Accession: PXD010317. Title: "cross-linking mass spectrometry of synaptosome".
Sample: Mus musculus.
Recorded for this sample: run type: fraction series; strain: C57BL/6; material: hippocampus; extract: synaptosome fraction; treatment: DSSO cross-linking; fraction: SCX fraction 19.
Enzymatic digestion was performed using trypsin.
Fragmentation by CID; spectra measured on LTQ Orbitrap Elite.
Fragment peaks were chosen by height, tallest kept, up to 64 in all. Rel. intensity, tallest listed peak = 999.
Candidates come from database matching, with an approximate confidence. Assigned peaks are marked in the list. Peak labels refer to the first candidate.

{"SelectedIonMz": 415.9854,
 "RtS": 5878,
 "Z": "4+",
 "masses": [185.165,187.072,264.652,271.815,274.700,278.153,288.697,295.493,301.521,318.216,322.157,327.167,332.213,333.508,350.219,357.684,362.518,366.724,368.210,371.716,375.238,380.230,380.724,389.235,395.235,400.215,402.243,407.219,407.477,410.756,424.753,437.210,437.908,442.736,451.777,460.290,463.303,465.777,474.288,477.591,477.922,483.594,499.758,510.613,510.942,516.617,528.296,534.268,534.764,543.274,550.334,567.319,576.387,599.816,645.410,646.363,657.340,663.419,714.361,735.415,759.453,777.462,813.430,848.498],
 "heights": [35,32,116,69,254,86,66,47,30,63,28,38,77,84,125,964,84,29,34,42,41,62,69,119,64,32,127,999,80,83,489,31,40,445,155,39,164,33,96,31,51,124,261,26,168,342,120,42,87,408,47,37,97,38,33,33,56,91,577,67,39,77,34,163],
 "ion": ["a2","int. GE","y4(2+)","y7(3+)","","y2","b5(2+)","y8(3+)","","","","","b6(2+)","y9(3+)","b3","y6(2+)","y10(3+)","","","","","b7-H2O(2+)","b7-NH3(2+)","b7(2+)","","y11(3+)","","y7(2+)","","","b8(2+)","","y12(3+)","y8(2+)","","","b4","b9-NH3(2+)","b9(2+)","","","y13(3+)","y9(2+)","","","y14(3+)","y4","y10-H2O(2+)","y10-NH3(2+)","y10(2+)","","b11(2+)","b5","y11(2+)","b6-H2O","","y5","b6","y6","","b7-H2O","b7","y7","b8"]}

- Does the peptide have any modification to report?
  No modification to report.

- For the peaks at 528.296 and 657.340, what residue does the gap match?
  Subtraction gives 129.044, which matches the residue mass of glutamate (E) (129.043).

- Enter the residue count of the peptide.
  Number of residues: 15.

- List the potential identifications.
  IVHILSNAVGEIHMK
Confidence: 99%

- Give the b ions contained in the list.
  b3, b4, b5, b6, b7, b8, b9 and b11.